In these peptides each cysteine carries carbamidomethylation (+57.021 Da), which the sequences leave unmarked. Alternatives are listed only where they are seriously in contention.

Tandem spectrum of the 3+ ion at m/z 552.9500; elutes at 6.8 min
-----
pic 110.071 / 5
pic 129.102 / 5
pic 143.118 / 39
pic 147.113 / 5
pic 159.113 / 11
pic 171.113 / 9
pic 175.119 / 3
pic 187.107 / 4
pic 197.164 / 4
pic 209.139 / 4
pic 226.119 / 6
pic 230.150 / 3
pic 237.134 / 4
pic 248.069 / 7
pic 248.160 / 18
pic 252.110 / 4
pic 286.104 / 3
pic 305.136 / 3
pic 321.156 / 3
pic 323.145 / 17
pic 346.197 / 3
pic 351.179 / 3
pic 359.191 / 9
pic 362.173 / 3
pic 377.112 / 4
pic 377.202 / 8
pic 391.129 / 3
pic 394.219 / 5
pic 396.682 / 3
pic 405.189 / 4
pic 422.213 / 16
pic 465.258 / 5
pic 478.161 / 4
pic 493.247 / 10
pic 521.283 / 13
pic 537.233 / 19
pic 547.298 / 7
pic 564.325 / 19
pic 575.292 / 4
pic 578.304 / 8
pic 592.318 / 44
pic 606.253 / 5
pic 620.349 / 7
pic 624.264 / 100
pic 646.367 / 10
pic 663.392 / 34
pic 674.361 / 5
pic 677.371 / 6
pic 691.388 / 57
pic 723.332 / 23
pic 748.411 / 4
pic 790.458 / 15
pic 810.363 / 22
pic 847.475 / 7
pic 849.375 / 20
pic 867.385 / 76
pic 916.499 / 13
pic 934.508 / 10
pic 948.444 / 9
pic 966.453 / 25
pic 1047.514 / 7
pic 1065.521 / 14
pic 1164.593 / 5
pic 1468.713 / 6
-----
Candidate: GLANHVVVGSVSCETK
Conf.: 99%
Chemical formula: C69H117N21O24S
Precursor error: -1.2 ppm
Matched intensity: 90%
Order not fixed by the main ion series: G1-L2, A3-H5
Fragment annotation:
-----
pic 110.071 / 5 immonium H
pic 129.102 / 5 y1-H2O+
pic 143.118 / 39 a2+
pic 147.113 / 5 y1+
pic 159.113 / 11 internal SV-CO
pic 171.113 / 9 b2+
pic 175.119 / 3 ?
pic 187.107 / 4 internal SV
pic 197.164 / 4 ?
pic 209.139 / 4 internal HV-CO
pic 226.119 / 6 ?
pic 230.150 / 3 y2-H2O+
pic 237.134 / 4 internal HV
pic 248.069 / 7 internal SC
pic 248.160 / 18 y2+
pic 252.110 / 4 internal NH
pic 286.104 / 3 ?
pic 305.136 / 3 ?
pic 321.156 / 3 ?
pic 323.145 / 17 internal ANH
pic 346.197 / 3 b7++
pic 351.179 / 3 internal NHV
pic 359.191 / 9 y3-H2O+
pic 362.173 / 3 y6++
pic 377.112 / 4 internal SCE
pic 377.202 / 8 y3+
pic 391.129 / 3 internal CET
pic 394.219 / 5 ?
pic 396.682 / 3 y7-H2O++
pic 405.189 / 4 ?
pic 422.213 / 16 internal ANHV
pic 465.258 / 5 a5+
pic 478.161 / 4 internal SCET
pic 493.247 / 10 b5+
pic 521.283 / 13 ?
pic 537.233 / 19 y4+
pic 547.298 / 7 ?
pic 564.325 / 19 a6+
pic 575.292 / 4 b6-NH3+
pic 578.304 / 8 ?
pic 592.318 / 44 b6+
pic 606.253 / 5 y5-H2O+
pic 620.349 / 7 ?
pic 624.264 / 100 y5+
pic 646.367 / 10 ?
pic 663.392 / 34 a7+
pic 674.361 / 5 b7-NH3+
pic 677.371 / 6 ?
pic 691.388 / 57 b7+
pic 723.332 / 23 y6+
pic 748.411 / 4 ?
pic 790.458 / 15 b8+
pic 810.363 / 22 y7+
pic 847.475 / 7 b9+
pic 849.375 / 20 y8-H2O+
pic 867.385 / 76 y8+
pic 916.499 / 13 b10-H2O+
pic 934.508 / 10 b10+
pic 948.444 / 9 y9-H2O+
pic 966.453 / 25 y9+
pic 1047.514 / 7 y10-H2O+
pic 1065.521 / 14 y10+
pic 1164.593 / 5 y11+
pic 1468.713 / 6 y14-H2O+
-----

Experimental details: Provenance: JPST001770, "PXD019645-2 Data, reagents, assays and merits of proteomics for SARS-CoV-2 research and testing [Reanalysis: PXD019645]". Protease for the digest: trypsin. MS instrument: Orbitrap Fusion Lumos.